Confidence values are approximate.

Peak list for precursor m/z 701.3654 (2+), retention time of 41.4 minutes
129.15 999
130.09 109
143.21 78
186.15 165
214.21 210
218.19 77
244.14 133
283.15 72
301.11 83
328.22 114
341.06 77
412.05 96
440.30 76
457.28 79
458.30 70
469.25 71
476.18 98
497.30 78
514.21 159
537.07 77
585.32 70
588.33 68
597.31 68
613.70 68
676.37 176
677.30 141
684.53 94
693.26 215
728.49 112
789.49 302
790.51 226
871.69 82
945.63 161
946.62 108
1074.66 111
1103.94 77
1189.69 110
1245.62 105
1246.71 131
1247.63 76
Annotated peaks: a1 129.15 | a2 186.15 | b2 214.21 | y2 218.19 | b3 328.22 | b4-NH3 440.30 | b4 457.28 | y4 476.18 | b5-NH3 497.30 | b5 514.21 | a6 585.32 | y6 676.37 | y7 789.49 | y9 945.63 | y9 M+1 946.62 | y10 1074.66 | y12 1245.62
Top hit: (+57.02)-VGNEGVITVEEAK
Chance of being right: 85%
Not ruled out: none of these 15%
Molecular formula: C59H100N16O23
Calculated mass: 1400.7147 Da
Bond coverage: 9 of 12
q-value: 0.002
Precursor neutral mass: 1400.716 Da

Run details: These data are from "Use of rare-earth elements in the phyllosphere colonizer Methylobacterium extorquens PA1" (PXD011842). Taxon: Methylorubrum extorquens PA1. Sample conditions: strain: PA1; material: bacterial cells. Enzyme: trypsin. Precursors were fragmented using HCD; instrument: Orbitrap Fusion. The fragment scans are low resolution (about ±0.5 m/z).